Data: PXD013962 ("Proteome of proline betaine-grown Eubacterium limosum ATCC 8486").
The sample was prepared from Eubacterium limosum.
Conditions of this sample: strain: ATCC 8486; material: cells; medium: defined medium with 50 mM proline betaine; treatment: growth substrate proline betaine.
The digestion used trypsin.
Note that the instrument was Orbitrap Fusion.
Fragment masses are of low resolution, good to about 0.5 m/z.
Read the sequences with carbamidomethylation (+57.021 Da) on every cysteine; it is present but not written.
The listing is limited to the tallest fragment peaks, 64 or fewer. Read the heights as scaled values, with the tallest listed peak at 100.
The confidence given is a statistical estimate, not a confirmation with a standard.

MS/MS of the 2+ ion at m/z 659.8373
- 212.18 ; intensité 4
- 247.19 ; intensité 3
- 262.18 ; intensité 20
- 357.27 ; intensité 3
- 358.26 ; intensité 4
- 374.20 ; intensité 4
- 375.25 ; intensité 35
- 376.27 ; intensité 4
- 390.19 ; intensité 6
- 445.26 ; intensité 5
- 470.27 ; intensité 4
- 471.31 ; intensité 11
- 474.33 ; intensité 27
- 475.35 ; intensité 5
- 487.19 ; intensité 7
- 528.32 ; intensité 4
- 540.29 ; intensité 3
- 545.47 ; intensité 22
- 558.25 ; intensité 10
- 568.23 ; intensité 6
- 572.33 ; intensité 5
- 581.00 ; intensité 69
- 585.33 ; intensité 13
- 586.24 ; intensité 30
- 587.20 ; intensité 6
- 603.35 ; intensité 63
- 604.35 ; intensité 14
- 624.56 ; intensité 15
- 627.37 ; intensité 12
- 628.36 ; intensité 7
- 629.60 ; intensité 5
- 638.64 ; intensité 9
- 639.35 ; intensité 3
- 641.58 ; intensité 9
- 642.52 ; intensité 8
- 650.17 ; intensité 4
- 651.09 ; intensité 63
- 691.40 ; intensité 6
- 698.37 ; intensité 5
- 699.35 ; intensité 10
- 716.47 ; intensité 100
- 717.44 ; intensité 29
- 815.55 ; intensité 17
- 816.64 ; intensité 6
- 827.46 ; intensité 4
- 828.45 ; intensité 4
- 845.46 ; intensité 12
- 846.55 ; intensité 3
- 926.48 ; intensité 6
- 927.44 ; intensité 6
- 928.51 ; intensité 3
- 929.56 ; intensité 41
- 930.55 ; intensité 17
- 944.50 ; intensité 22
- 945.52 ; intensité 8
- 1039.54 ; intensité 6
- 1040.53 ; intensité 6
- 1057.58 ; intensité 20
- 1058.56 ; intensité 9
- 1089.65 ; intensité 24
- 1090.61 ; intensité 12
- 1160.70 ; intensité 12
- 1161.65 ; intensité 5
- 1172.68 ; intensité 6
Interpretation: ASACNVIEVIDK, 0.99
Precursor error: +0.1 ppm; Intensity explained: 83%; Bond coverage: 10 of 11; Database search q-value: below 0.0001; Source protein: D-alanine--D-alanine ligase (ddl, A0A6N2Z8H5); Residues: 184-195; Taxon: Eubacterium limosum; Order not fixed by the main ion series: I7-E8
Annotated peaks:
- b3-H2O, 212.18
- y2, 262.18
- y3-H2O, 357.27
- y3-NH3, 358.26
- y3, 375.25
- y3 13C, 376.27
- b4, 390.19
- y4, 474.33
- y4 13C, 475.35
- b5-NH3, 487.19
- y9 2+, 545.47
- y10 2+, 581.00
- b6-H2O or y5-H2O, 585.33
- b6-NH3, 586.24
- b6-NH3 13C, 587.20
- y5 or b6, 603.35
- y11 2+, 624.56
- precursor-H2O 2+, 651.09
- b7-NH3, 699.35
- y6, 716.47
- y6 13C, 717.44
- y7, 815.55
- y7 13C, 816.64
- b8-H2O, 827.46
- b8-NH3, 828.45
- b8, 845.46
- b8 13C, 846.55
- b9-H2O, 926.48
- y8, 929.56
- y8 13C, 930.55
- b9, 944.50
- b9 13C, 945.52
- b10-H2O, 1039.54
- b10, 1057.58
- b10 13C, 1058.56
- y9, 1089.65
- y9 13C, 1090.61
- y10, 1160.70
- y10 13C, 1161.65
- b11, 1172.68